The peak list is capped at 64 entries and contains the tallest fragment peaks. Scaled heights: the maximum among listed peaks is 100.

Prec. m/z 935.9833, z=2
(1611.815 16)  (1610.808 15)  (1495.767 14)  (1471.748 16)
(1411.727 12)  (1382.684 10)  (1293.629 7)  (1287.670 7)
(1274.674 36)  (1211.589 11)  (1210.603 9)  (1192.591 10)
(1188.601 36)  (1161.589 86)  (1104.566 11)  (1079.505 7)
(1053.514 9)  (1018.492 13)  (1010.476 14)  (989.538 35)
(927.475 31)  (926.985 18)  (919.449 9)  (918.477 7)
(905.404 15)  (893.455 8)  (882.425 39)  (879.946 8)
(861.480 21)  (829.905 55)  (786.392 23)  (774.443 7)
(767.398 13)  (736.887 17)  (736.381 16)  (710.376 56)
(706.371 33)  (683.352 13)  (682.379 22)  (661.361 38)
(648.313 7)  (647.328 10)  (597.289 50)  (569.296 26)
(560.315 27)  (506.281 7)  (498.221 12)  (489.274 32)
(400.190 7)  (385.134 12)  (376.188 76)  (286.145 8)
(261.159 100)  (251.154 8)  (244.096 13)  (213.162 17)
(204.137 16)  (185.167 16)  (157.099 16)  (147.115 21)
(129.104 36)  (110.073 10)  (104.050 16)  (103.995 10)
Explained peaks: y1 at 147.115, y2 at 261.159, y8 at 905.404, y9 at 1018.492, y11 at 1188.601, y12 at 1287.670, y14 at 1471.748, y14^2 at 736.381, b2 at 157.099, b3 at 286.145, b4 at 400.190, b7 at 683.352, a2 at 129.104, y14^2 13C at 736.887
Possible identities:
  GVENPSVGLLNNGTEENK - 90%
Mods: none
Formula: C77H127N23O31
Theoretical neutral mass: 1869.9068 Da
Mass error: +24.2 ppm
Matched intensity: 23%
Cleavages seen: 9 of 17
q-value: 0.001
Protein match: Phosphate acyltransferase (plsX, A0AAW9K0L1)
Observed mass: 1869.952 Da
Order taken from the database: G1-V2, P5-S6, G8-L9, N11-E16

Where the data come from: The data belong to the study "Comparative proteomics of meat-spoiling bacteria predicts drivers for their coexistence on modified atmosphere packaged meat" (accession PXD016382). Sample conditions: material: bacterial cells; medium: meat simulation medium; time: exponential growth phase. The digesting enzyme was trypsin. Spectra from Q Exactive HF-X, fragmentation method HCD.